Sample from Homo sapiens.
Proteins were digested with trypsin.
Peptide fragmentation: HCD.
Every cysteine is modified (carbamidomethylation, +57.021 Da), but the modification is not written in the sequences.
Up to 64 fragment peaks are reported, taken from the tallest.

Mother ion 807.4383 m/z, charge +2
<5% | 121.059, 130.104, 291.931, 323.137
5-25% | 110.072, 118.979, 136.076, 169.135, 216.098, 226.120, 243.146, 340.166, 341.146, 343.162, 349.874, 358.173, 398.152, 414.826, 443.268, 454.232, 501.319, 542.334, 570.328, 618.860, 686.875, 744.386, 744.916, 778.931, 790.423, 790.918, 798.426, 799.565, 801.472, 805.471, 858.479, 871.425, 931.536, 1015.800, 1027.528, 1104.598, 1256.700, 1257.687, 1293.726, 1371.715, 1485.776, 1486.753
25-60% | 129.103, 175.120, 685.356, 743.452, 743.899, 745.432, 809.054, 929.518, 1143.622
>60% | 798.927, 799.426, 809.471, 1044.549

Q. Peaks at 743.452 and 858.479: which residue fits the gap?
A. For a gap of 115.027, the match is aspartate (D), with residue mass 115.027.

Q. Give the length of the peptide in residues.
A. 14 amino acid residues.

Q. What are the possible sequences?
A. {"KNDLVDADNKNLVR": "99%"}

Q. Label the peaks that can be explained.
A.
y1	175.120
b2-NH3	226.120
b2	243.146
b3-H2O	340.166
b3-NH3	341.146
int(NDL)	343.162
b3	358.173
b4-NH3	454.232
y4	501.319
a5	542.334
b5	570.328
b6	685.356
y6	743.452
p-H2O^2+	798.426
p-NH3^2+	798.927
p-NH3^2+ 13C	799.426
y7	858.479
b8	871.425
y8	929.518
y9-NH3	1027.528
y9	1044.549
y10	1143.622
y11	1256.700
y12	1371.715
y13	1485.776

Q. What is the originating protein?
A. Eukaryotic translation initiation factor 2D (EIF2D, P41214), residues 421 to 434.

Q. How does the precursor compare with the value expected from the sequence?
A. Calculated m/z 807.4339 implies an error of +5.4 ppm.

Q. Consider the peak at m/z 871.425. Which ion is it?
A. The peak at m/z 871.425 belongs to b8, i.e. the first 8 residues (KNDLVDAD), charge 1+.

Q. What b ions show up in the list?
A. b2, b3, b5, b6 and b8.